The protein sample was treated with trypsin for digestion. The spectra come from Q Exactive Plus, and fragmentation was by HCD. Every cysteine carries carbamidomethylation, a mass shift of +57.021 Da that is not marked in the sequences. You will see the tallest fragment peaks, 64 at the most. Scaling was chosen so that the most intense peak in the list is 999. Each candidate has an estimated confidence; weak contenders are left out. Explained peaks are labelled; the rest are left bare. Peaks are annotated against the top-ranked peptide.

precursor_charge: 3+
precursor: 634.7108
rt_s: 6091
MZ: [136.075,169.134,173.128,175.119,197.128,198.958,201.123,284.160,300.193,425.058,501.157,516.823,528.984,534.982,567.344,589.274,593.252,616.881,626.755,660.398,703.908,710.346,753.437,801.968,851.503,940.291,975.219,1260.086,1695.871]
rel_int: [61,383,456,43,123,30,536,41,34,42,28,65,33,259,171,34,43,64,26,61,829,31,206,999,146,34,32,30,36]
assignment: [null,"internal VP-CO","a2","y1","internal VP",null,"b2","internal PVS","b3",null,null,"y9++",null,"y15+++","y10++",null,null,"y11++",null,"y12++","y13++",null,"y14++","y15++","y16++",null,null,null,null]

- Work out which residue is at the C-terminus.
  Arginine (R).

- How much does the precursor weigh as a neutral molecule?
  Subtract 1.00728 from the m/z and multiply the result by 3: 1901.111 Da.

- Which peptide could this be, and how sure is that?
  #1 TVVPVSSVTPVTPPRPLR [very strong, 99%]